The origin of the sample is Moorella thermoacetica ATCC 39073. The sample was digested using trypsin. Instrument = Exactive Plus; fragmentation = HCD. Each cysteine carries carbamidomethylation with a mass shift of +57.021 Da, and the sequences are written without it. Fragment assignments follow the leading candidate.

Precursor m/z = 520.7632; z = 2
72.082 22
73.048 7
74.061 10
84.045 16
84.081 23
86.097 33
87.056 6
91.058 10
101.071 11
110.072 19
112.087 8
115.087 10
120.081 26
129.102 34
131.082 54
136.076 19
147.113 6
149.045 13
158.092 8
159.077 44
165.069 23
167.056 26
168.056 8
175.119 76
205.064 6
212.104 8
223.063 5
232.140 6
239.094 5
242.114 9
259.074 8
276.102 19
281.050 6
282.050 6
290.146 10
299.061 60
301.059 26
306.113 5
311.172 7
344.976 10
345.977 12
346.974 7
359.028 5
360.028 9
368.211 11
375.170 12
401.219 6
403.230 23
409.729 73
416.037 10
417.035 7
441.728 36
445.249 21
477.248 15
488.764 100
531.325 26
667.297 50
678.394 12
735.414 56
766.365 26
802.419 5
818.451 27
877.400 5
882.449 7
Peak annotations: 175.119: y1 | 290.146: y2 | 403.230: y3 | 531.325: y4 | 678.394: y5 | 735.414: y6 | 368.211: y6(2+) | 882.449: y7 | 441.728: y7(2+) | 477.248: y8(2+) | 159.077: b2 | 306.113: b3 | 158.092: y1-17 | 818.451: y7-64 | 409.729: y7-64(2+) | 445.249: y8-64(2+) | 242.114: b3-64 | 131.082: a2 | 488.764: precursor-64(2+) | 276.102: internal AM[+15.9949]G | 84.081: K-17 immonium | 86.097: L/I immonium | 112.087: R-17 immonium | 120.081: F immonium
Putative IDs: {"SAM[+15.9949]GFKLDR": "99%"}
Mods: oxidation on M3
Calculated monoisotopic mass: 1039.5121 Da
Backbone bonds with an ion: 8 of 8
Measured neutral mass: 1039.512 Da